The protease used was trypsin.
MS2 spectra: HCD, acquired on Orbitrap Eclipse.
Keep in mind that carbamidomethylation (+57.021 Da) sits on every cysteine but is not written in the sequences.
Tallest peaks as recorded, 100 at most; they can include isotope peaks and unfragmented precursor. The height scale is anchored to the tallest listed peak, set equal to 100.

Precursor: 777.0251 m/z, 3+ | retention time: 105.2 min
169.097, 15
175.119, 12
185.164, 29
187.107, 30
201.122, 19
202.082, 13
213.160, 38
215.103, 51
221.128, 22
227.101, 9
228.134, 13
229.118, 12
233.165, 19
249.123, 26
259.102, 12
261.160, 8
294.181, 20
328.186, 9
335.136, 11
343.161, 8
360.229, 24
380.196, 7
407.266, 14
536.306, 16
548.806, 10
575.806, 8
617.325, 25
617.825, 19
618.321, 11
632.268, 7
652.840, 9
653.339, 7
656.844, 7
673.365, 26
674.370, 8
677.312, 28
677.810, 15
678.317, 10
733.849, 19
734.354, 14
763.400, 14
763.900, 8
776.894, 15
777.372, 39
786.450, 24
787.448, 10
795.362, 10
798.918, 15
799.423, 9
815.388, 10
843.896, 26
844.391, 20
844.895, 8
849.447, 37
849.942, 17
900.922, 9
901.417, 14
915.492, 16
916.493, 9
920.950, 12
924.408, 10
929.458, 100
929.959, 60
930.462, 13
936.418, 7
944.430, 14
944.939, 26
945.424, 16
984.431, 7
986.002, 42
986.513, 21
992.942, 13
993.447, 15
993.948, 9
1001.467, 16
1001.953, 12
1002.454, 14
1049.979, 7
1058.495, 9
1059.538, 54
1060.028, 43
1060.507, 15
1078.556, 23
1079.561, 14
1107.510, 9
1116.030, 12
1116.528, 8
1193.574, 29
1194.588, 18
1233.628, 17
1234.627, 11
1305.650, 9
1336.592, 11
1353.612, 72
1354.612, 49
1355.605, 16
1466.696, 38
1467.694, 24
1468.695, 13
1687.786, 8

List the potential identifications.
VDLNSNGYICDYELHELFK
Confidence in the match: 90%
Competing matches: none in contention

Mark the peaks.
187.11	a2
215.10	b2
259.10	int. SNG
294.18	y2
328.19	b3
335.14	int. NGY
343.16	int. DLN
407.27	y3
536.31	y4
673.37	y5
674.37	y5+i
677.31	y10²⁺
677.81	y10²⁺+i
678.32	y10²⁺+2i
733.85	y11²⁺
734.35	y11²⁺+i
786.45	y6
787.45	y6+i
815.39	y12²⁺
843.90	y13²⁺
844.39	y13²⁺+i
844.90	y13²⁺+2i
900.92	y14²⁺
901.42	y14²⁺+i
915.49	y7
916.49	y7+i
944.43	y15²⁺
944.94	y15²⁺+i
992.94	y16-NH3²⁺
993.45	y16-NH3²⁺+i
993.95	y16-NH3²⁺+2i
1078.56	y8
1079.56	y8+i
1193.57	y9
1194.59	y9+i
1336.59	y10-NH3
1353.61	y10
1354.61	y10+i
1355.61	y10+2i
1466.70	y11
1467.69	y11+i
1468.70	y11+2i

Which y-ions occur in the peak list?
y2, y3, y4, y5, y6, y7, y8, y9, y10, y11, y12, y13, y14 and y15.

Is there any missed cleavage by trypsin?
No missed sites.

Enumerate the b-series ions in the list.
b2 and b3.

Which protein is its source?
Plastin-3 (PLS3, O88818), residues 24 to 42 (other genes whose proteins hold it: 2).